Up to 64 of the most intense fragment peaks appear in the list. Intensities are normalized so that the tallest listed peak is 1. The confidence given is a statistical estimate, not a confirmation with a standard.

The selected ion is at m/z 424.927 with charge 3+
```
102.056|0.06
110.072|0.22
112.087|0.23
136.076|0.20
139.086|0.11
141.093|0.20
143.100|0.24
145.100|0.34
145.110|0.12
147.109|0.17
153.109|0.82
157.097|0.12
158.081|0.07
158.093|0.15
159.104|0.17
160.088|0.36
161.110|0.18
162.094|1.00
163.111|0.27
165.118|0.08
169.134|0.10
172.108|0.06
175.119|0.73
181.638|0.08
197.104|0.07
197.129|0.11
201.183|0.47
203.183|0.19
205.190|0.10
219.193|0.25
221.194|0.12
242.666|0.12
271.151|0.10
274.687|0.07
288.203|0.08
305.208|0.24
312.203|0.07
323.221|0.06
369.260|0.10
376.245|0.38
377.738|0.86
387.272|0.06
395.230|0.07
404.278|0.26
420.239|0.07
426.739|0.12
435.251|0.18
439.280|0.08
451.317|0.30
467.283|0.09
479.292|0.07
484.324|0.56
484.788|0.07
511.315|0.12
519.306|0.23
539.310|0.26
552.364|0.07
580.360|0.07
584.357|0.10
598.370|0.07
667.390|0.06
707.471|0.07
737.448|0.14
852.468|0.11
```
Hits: {"[iTRAQ8plex]-VN[Deamidated]GGRPVLR": 0.99}
Intensity explained: 33%; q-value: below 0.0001; Organism: Homo sapiens; Neutral mass: 1271.759 Da; Order not fixed by the main ion series: G3-R5
Peak identities: 175.119: y1, 288.203: y2, 387.272: y3, 484.324: y4, 242.666: y4++, 377.738: y7++, 435.251: y8++, 404.278: b1, 519.306: b2, 395.230: b5++, 158.093: y1-NH3, 369.260: y3-H2O, 312.203: y5-NH3++, 737.448: y7-NH3, 852.468: y8-NH3, 426.739: y8-NH3++, 271.151: int GGR, 112.087: immonium R-NH3

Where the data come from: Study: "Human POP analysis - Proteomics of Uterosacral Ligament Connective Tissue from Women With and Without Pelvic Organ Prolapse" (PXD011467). Sample from Homo sapiens. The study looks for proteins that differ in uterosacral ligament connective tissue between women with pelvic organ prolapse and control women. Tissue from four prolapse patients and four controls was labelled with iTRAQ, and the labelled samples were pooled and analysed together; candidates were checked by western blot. Protease for the digest: trypsin. MS instrument: Q Exactive.